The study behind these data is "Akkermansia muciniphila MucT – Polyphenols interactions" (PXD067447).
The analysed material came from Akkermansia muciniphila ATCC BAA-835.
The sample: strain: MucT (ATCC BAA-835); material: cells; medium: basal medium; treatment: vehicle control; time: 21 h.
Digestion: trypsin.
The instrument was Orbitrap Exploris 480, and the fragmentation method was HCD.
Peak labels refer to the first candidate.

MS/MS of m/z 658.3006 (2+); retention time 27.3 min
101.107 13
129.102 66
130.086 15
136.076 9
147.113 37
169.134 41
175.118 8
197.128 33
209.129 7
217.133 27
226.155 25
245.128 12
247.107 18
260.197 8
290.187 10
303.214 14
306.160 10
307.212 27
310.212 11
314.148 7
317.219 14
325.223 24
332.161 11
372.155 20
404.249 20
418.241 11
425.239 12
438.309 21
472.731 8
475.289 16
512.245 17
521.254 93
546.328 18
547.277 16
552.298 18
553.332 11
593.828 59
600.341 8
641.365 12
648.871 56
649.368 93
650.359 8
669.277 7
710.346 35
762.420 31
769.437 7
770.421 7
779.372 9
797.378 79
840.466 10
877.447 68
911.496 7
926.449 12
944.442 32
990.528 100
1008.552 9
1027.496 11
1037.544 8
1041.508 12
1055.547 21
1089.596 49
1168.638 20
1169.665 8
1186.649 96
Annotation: y1 = 147.11, y2 = 303.21, y3 = 418.24, y4 = 547.28, y5 = 710.35, y6 = 797.38, y7 = 944.44, y7++ = 472.73, y8 = 1041.51, y8++ = 521.25, b3 = 372.16, y1-H2O = 129.10, y1-NH3 = 130.09, y6-H2O = 779.37, y8-H2O++ = 512.25, a2 = 247.11, int PFS-H2O = 314.15, int PFS = 332.16, K immonium = 101.11, Y immonium = 136.08
Assignment: [Gln->pyro-Glu]-QYPFSYEDRK - firm
Modified residues: cyclisation to pyroglutamate on the N-terminus; Elemental formula: C61H82N14O19; Mass error: -1.1 ppm; Explained intensity: 32%; Backbone bonds with an ion: 8 of 9; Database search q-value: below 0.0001; Measured neutral mass: 1314.587 Da; Stretches of unproven order: Q1-Y2
Probably co-isolated: KPVLDCIAASGLK (2+, m/z 657.88): b2 = 226.16, y2 = 260.20, y3 = 317.22, b3 = 325.22, y4 = 404.25, b4 = 438.31, y5 = 475.29, y6 = 546.33, b5 = 553.33, y8 = 762.42, b8 = 840.47, y9 = 877.45, b9 = 911.50, y10 = 990.53, y11 = 1089.60, b12 = 1168.64, y12 = 1186.65